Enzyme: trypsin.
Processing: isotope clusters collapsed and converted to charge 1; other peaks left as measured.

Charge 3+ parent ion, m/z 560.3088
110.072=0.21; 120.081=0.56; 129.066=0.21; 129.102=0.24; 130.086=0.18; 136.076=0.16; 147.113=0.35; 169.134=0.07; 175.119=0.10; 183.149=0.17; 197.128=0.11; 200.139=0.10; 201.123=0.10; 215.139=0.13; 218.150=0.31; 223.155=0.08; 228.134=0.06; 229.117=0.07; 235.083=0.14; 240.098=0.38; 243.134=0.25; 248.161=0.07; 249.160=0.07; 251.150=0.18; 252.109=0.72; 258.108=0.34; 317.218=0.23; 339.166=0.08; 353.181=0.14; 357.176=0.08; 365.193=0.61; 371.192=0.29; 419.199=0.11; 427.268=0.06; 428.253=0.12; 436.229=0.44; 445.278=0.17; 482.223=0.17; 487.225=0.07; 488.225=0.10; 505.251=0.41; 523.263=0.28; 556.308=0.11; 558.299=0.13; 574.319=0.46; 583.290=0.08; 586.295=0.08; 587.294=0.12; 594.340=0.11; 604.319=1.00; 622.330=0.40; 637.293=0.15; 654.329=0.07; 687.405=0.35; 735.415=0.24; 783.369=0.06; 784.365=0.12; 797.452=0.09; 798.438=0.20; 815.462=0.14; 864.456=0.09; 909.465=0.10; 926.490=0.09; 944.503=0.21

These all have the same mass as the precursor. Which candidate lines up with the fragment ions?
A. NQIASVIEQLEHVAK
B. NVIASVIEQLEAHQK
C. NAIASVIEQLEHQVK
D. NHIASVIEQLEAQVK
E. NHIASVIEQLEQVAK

E, i.e. NHIASVIEQLEQVAK. A count of matched b and y ions gives 3 for A, 1 for B, 4 for C, 13 for D and 15 for E.

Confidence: 99%
Peak annotations: 147.11 (y1); 218.15 (y2); 317.22 (y3); 445.28 (y4); 574.32 (y5); 687.41 (y6); 815.46 (y7); 944.50 (y8); 252.11 (b2); 365.19 (b3); 436.23 (b4); 523.26 (b5); 622.33 (b6); 735.42 (b7); 864.46 (b8); 129.10 (y1-H2O); 130.09 (y1-NH3); 200.14 (y2-H2O); 201.12 (y2-NH3); 427.27 (y4-H2O); 428.25 (y4-NH3); 556.31 (y5-H2O); 797.45 (y7-H2O); 798.44 (y7-NH3); 926.49 (y8-H2O); 235.08 (b2-NH3); 419.20 (b4-NH3); 505.25 (b5-H2O); 604.32 (b6-H2O); 594.34 (a6); 215.14 (internal-IE-CO); 223.16 (internal-HI-CO); 228.13 (internal-QV); 240.10 (internal-EQ-H2O); 243.13 (internal-IE); 251.15 (internal-HI); 258.11 (internal-EQ); 339.17 (internal-EQV-H2O); 353.18 (internal-IEQ-H2O); 357.18 (internal-EQV); 371.19 (internal-IEQ); 110.07 (immonium H)